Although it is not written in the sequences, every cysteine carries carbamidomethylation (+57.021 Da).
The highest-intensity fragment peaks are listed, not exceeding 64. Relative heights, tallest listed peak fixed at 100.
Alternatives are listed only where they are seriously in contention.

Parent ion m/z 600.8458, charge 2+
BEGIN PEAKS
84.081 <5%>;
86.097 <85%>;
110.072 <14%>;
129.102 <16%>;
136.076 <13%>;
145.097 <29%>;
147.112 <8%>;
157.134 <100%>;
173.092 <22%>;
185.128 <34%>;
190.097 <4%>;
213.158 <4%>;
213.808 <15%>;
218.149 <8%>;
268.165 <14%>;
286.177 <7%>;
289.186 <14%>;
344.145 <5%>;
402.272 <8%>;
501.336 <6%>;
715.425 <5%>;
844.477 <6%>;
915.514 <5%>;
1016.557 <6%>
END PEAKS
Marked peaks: 147.112 = y1 +K; 218.149 = y2 +A; 289.186 = y3 +A; 402.272 = y4 +L; 501.336 = y5 +V; 715.425 = y7 +DV; 844.477 = y8 +E; 915.514 = y9 +A; 1016.557 = y10 +T; 185.128 = b2 +AI; 286.177 = b3 +T; 129.102 = y1-H2O; 268.165 = b3-H2O; 157.134 = a2; 145.097 = internal TA-CO; 173.092 = internal TA; 213.158 = internal VL; 344.145 = internal EDV; 84.081 = Imm-K-NH3; 86.097 = Imm-L/I
Likeliest peptide: AITAEDVVLAAK
How sure: 0.99
Modifications: none
Calculated monoisotopic mass: 1199.6762 Da
Cleavages seen: 9 of 11
Neutral mass: 1199.677 Da

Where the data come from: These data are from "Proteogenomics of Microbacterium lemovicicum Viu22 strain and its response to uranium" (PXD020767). Sampled organism(s): Microbacterium sp. LEw-1055. Proteins separated by SDS-PAGE, bands sliced and digested with trypsin; peptides analysed by nanoLC-MS/MS on a Q Exactive HF with a 180-min gradient. Sample conditions: strain: Viu22. Digestion was done with trypsin. Instrument of acquisition: Q Exactive HF.